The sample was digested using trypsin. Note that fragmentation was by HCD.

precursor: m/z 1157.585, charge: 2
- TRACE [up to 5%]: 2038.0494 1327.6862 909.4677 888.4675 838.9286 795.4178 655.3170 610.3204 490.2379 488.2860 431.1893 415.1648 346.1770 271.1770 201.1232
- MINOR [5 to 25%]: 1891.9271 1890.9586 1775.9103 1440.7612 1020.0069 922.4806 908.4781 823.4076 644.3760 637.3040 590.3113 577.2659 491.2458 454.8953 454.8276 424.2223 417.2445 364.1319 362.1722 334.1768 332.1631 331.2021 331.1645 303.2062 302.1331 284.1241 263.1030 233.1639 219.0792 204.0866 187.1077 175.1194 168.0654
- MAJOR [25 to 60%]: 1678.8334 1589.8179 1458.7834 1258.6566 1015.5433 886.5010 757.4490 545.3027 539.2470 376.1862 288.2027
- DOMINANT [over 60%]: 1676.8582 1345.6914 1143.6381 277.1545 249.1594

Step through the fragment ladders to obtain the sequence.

Precursor at m/z 1157.585 and 2+, hence neutral mass 2313.155 Da.

The y series goes from the C-terminus, and its starting value is water plus a proton (19.018):
y1 175.1194: +156.1016 = R
y2 288.2027: +113.0833 = L/I
y3 417.2445: +129.0418 = E
y4 488.2860: +71.0415 = A
y5 545.3027: +57.0167 = G
y6 644.3760: +99.0733 = V
y7 757.4490: +113.0730 = L/I
y8 886.5010: +129.0520 = E
y9 1015.5433: +129.0423 = E
y10 1143.6381: +128.0948 = K
y11 1258.6566: +115.0185 = D
y12 1345.6914: +87.0348 = S
y13 1458.7834: +113.0920 = L/I
y14 1589.8179: +131.0345 = M
y15 1676.8582: +87.0403 = S
y16 1775.9103: +99.0521 = V
MH+ exceeds the last y ion by 538.25, corresponding to a gap that this step does not resolve

The b series is read from the N-terminus and starts from a proton (1.007):
b2 277.1545: +276.1472 = possibly L/I + Y (order not shown)
b3 424.2223: +147.0678 = F
b4 539.2470: +115.0247 = D

Putting the steps together: <gap 276.1472>FDVSMLSDKEELVGAELR. This is not a full sequence. L stands for leucine or isoleucine, which have the same mass.

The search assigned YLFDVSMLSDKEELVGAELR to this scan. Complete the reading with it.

276.1472: YL, 276.147 by calculation
Peptide mass: 2313.156 Da (calculated).

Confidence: very high
Fragment annotation: 175.1194 y1, 187.1077 VS internal, 201.1232 LS internal, 219.0792 SM internal, 249.1594 a2, 263.1030 FD internal, 271.1770 y2-NH3, 277.1545 b2, 284.1241 DVS-H2O internal, 288.2027 y2, 302.1331 DVS internal, 332.1631 SML internal, 362.1722 FDV internal, 376.1862 LFD internal, 417.2445 y3, 424.2223 b3, 488.2860 y4, 539.2470 b4, 545.3027 y5, 644.3760 y6, 757.4490 y7, 795.4178 y14++, 838.9286 y15++, 886.5010 y8, 888.4675 y16++, 1015.5433 y9, 1143.6381 y10, 1258.6566 y11, 1327.6862 y12-H2O, 1345.6914 y12, 1440.7612 y13-H2O, 1458.7834 y13, 1589.8179 y14, 1676.8582 y15, 1775.9103 y16, 1890.9586 y17, 2038.0494 y18